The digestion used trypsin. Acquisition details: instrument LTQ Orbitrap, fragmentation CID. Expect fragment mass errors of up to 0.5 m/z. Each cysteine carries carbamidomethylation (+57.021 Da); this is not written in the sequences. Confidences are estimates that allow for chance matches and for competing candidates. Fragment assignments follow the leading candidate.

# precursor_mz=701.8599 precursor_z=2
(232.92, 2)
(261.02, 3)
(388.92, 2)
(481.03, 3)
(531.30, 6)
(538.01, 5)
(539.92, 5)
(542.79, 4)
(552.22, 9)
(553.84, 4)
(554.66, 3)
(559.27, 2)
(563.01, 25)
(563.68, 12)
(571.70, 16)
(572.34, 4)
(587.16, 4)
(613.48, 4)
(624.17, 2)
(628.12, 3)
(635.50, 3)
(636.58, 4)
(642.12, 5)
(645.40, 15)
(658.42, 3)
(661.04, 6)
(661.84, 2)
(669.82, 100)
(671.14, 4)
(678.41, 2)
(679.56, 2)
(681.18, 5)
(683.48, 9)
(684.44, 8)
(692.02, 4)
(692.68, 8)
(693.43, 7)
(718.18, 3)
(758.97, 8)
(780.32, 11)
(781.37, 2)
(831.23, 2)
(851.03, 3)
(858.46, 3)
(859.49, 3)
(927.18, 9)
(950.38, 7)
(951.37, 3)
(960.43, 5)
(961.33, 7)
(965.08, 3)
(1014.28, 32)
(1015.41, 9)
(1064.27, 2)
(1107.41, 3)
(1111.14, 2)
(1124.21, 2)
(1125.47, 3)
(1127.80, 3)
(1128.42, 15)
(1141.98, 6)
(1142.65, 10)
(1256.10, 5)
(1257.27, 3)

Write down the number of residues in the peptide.
11 residues in total.

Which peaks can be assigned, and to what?
y8 1014.28, y9++ 571.70, y10++ 645.40, b9 1128.42, y6 780.32, y9 1142.65, y4 552.22, y7 927.18, y8 isotope 1015.41, parent-H2O++ 692.68, y5 681.18, b2 261.02, y9-NH3 1125.47, a2 232.92, y6 isotope 781.37

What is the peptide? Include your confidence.
LFQSM(+15.99)VENYKK (confidence 99%)

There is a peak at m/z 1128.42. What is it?
The peak at m/z 1128.42 belongs to b9, i.e. the first 9 residues (LFQSMVENY), charge 1+.

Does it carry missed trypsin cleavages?
Total missed: 1 (after K10).

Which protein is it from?
Phosphoribosylformylglycinamidine synthase subunit PurQ (purQ, A0A2T5IIG9), residues 212 to 222.